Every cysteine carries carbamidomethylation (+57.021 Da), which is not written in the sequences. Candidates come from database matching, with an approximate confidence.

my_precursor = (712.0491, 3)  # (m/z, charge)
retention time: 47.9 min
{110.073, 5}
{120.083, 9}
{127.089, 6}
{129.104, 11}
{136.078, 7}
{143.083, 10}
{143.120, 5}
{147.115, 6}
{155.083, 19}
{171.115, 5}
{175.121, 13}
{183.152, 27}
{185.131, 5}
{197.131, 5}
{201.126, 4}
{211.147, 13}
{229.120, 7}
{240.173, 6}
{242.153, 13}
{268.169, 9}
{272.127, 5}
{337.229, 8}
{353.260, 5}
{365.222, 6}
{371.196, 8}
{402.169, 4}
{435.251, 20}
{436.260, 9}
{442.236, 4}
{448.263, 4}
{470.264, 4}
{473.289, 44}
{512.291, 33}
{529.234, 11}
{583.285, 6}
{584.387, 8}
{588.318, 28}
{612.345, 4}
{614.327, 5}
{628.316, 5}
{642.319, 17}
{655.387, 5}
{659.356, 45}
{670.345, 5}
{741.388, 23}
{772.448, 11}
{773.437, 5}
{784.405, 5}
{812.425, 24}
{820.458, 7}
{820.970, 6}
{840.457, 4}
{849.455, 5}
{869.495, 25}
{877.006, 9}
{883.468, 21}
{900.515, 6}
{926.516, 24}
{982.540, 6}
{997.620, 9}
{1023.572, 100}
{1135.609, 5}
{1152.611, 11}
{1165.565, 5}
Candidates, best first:
- AAEEGALVAAVEPGPLADGAAVR (confidence 99%)
Modified residues: none
Elemental formula: C92H152N26O32
Precursor error: +8.8 ppm
Explained intensity: 78%
Source protein: Interleukin-17 receptor A (IL17RA, Q96F46)
Position in protein: 671-693
Taxon: Homo sapiens
Precursor neutral mass: 2133.125 Da
Stretches of unproven order: E4-A6, G19-V22
Assigned peaks:
y1 +R	175.12
y5	473.29
y6 +D	588.32
y7 +A	659.36
y8 +L	772.45
y9 +P	869.50
y9^2+	435.25
y10 +G	926.52
y11 +P	1023.57
y11^2+	512.29
y12 +E	1152.61
b2 +AA	143.08
b3 +E	272.13
b6 +EGA	529.23
b7 +L	642.32
b8 +V	741.39
b9 +A	812.43
b10 +A	883.47
b11 +V	982.54
a7	614.33
int PG-CO	127.09
int VA-CO	143.12
int PG	155.08
int VA	171.12
int PL-CO	183.15
int AL	185.13
int VE-CO	201.13
int PL	211.15
int VE	229.12
int GAL	242.15
int GPL	268.17
int PGPL	365.22
int EGAL	371.20
int PGPLA	436.26

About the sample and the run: In terms of species, the sample is from Homo sapiens. Precursors were fragmented using HCD.